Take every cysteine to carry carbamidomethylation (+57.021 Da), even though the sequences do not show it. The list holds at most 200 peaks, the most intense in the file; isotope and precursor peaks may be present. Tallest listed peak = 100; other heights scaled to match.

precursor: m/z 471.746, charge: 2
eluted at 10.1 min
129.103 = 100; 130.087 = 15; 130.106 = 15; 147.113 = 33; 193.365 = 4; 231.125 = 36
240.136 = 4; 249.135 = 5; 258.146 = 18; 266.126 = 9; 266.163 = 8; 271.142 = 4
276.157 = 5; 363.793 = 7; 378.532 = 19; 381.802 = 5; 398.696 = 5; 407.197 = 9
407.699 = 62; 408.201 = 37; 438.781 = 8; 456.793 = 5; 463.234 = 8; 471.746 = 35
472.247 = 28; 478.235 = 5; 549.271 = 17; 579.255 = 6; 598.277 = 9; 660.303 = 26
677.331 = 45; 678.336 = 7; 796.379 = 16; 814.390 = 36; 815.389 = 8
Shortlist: {"KHQAAMEK": "very high, 99%"}
Formula: C39H67N13O12S; Calculated monoisotopic mass: 941.4753 Da; Explained intensity: 85%; Backbone bonds with an ion: 7 of 7; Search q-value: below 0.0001; Source protein: Serine/threonine-protein kinase TAO1 (TAOK1, Q7L7X3); Position in protein: 517-524; Order not shown by the fragments: none
Annotation: 129.10: y1-H2O, 130.09: y1-NH3, 130.11: y1-H2O isotope, 147.11: y1, 249.14: b2-NH3, 258.15: y2-H2O, 266.13: HQ internal, 266.16: b2, 271.14: QAA internal, 276.16: y2, 398.70: b7(2+), 407.20: y3, 407.70: y7(2+), 408.20: HQAA internal, 463.23: p-NH3(2+), 471.75: p(2+), 472.25: p(2+) isotope, 478.24: y4, 549.27: y5, 660.30: y6-NH3, 677.33: y6, 678.34: y6 isotope, 796.38: b7, 814.39: y7, 815.39: y7 isotope

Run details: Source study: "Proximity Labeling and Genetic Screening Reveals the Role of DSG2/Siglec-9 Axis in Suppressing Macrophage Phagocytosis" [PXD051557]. Organism: Homo sapiens. Recorded for this sample: strain: A375 melanoma cell line; material: cells; extract: streptavidin enrichment of biotinylated proteins. Digested with trypsin. Instrument: Q Exactive, HCD.